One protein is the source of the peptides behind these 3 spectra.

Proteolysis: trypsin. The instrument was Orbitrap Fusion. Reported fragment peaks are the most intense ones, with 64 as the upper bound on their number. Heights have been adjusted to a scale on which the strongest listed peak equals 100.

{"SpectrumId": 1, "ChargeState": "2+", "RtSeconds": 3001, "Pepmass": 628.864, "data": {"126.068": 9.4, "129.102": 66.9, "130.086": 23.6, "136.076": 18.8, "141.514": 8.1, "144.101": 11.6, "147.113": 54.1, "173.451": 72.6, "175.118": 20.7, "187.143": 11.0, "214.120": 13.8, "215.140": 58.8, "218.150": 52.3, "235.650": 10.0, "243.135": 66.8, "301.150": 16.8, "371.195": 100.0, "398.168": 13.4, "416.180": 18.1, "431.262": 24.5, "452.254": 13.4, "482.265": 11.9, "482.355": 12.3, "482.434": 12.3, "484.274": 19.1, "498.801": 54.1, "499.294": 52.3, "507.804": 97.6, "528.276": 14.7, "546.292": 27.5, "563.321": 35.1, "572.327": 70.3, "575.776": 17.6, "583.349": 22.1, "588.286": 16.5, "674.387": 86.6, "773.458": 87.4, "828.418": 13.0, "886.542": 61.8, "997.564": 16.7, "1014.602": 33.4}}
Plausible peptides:
* IEQLVKDNVAK (confidence 0.99)
Fragment assignments: 147.113 y1, 218.150 y2, 431.262 y4, 546.292 y5, 674.387 y6, 773.458 y7, 886.542 y8, 1014.602 y9, 507.804 y9++, 572.327 y10++, 243.135 b2, 371.195 b3, 484.274 b4, 583.349 b5, 129.102 y1-H2O, 130.086 y1-NH3, 528.276 y5-H2O, 498.801 y9-H2O++, 499.294 y9-NH3++, 563.321 y10-H2O++, 215.140 a2, 214.120 NV internal

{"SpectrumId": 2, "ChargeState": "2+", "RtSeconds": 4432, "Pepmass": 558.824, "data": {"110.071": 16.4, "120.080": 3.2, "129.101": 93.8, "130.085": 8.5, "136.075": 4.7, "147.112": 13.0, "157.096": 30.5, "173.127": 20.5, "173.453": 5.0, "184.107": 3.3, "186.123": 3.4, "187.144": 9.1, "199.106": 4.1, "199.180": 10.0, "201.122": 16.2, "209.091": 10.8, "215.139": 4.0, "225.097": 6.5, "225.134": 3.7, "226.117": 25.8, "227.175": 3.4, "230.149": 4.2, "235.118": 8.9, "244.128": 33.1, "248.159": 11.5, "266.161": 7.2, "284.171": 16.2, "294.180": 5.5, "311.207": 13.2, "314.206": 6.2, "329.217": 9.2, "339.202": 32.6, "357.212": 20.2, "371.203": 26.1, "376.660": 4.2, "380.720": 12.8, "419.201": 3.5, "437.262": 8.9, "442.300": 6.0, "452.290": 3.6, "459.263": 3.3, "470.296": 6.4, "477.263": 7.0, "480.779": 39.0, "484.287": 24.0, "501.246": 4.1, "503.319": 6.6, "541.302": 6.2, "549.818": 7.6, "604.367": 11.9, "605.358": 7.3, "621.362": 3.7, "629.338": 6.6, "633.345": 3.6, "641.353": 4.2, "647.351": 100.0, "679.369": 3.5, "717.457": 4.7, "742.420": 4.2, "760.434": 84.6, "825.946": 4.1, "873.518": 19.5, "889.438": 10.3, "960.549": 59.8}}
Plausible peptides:
* GVSLIYISHK (confidence 0.99)
Fragment assignments: 147.112 y1, 284.171 y2, 371.203 y3, 484.287 y4, 647.351 y5, 760.434 y6, 380.720 y6++, 873.518 y7, 437.262 y7++, 960.549 y8, 480.779 y8++, 157.096 b2, 244.128 b3, 357.212 b4, 470.296 b5, 130.085 y1-NH3, 266.161 y2-H2O, 629.338 y5-H2O, 742.420 y6-H2O, 226.117 b3-H2O, 339.202 b4-H2O, 452.290 b5-H2O, 129.101 a2, 329.217 a4, 442.300 a5, 549.818 prec-H2O++, 173.127 SL-CO internal, 199.180 LI-CO internal, 201.122 SL internal, 225.097 SH internal, 227.175 LI internal, 314.206 SLI internal, 501.246 YISH internal, 503.319 LIYI internal, 110.071 imm(H), 136.075 imm(Y)

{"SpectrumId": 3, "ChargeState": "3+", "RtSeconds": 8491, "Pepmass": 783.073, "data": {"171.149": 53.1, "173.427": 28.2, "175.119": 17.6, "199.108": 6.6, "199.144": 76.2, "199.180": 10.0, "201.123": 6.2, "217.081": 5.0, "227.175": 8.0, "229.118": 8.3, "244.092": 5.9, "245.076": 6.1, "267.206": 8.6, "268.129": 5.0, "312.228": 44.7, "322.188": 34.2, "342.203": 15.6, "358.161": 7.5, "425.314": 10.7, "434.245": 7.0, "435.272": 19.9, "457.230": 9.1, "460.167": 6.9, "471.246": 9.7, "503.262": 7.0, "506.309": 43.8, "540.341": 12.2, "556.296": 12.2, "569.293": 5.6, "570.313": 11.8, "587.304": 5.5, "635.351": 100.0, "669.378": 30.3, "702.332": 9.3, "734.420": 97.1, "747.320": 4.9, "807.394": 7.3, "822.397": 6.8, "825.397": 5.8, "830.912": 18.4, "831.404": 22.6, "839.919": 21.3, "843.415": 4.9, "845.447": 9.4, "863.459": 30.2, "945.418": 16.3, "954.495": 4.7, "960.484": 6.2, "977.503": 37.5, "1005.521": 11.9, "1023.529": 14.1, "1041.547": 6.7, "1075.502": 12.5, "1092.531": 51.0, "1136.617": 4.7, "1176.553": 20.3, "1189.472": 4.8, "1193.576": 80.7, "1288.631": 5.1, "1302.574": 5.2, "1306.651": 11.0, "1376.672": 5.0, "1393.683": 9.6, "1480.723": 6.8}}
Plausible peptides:
* VVILDEPTSSLTDNEVEALFR (confidence 0.99)
Fragment assignments: 175.119 y1, 322.188 y2, 435.272 y3, 506.309 y4, 635.351 y5, 734.420 y6, 863.459 y7, 977.503 y8, 1092.531 y9, 1193.576 y10, 1306.651 y11, 1393.683 y12, 1480.723 y13, 839.919 y15++, 199.144 b2, 312.228 b3, 425.314 b4, 540.341 b5, 669.378 b6, 1041.547 b10, 845.447 y7-H2O, 960.484 y8-NH3, 1075.502 y9-NH3, 1176.553 y10-NH3, 1376.672 y12-NH3, 830.912 y15-H2O++, 831.404 y15-NH3++, 1023.529 b10-H2O, 1136.617 b11-H2O, 171.149 a2, 199.108 PT internal, 199.180 IL-CO internal, 201.123 SL internal, 217.081 TD internal, 227.175 IL internal, 229.118 LD internal, 244.092 NE internal, 245.076 DE internal, 342.203 ILD internal, 358.161 LDE internal, 460.167 TDNE internal, 471.246 ILDE internal, 587.304 PTSSLT internal

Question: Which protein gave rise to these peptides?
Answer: Ribose/galactose/methyl galactoside import ATP-binding protein (CLOSTASPAR_03033, C0D196, [Clostridium] asparagiforme).

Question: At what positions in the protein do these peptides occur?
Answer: VVILDEPTSSLTDNEVEALFR (98-118), GVSLIYISHK (127-136), IEQLVKDNVAK (310-320).

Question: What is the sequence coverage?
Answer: Covered residues: 42/433 (10%).